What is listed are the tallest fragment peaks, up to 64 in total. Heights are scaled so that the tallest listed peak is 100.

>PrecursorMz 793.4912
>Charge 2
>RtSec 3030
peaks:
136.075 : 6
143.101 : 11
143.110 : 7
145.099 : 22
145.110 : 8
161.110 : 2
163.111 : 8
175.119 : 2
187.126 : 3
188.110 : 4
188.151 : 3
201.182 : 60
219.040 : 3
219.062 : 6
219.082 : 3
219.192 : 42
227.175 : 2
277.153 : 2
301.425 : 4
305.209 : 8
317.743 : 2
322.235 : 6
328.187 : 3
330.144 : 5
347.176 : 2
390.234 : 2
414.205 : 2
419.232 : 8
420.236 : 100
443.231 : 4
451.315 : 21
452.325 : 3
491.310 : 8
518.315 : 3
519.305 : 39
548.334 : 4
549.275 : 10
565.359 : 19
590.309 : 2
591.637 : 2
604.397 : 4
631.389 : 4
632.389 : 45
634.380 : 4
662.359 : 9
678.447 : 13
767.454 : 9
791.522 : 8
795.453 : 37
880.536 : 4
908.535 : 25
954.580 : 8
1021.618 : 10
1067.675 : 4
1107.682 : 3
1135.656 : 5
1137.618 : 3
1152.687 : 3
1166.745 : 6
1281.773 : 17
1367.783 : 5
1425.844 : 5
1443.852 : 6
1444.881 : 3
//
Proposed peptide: [iTRAQ8plex]-DVLYLLNK[iTRAQ8plex], probability 99%
Mods: an iTRAQ 8-plex tag on the N-terminus and an iTRAQ 8-plex tag on K8
Molecular formula: C60[13C]14H124N16[15N]2O19
Theoretical neutral mass: 1584.9701 Da
Mass error: -1.4 ppm
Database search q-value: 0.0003
Neutral mass: 1584.968 Da
Explained peaks:
- 136.075: immonium Y
- 227.175: int LL
- 277.153: int LY
- 305.209: cleaved tag
- 390.234: int LYL
- 420.236: b1
- 451.315: y1
- 491.310: a2
- 519.305: b2
- 548.334: y2-NH3
- 565.359: y2
- 604.397: a3
- 632.389: b3
- 678.447: y3
- 767.454: a4
- 791.522: y4
- 795.453: b4
- 880.536: a5
- 908.535: b5
- 954.580: y5
- 1021.618: b6
- 1067.675: y6
- 1135.656: b7
- 1166.745: y7

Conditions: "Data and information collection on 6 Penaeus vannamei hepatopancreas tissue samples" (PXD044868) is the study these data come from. The specimen is from Penaeus vannamei. Sample conditions: material: hepatopancreas; treatment: white spot syndrome virus infection; time: 12 h post infection. Protease for the digest: trypsin. Instrument of acquisition: Q Exactive HF.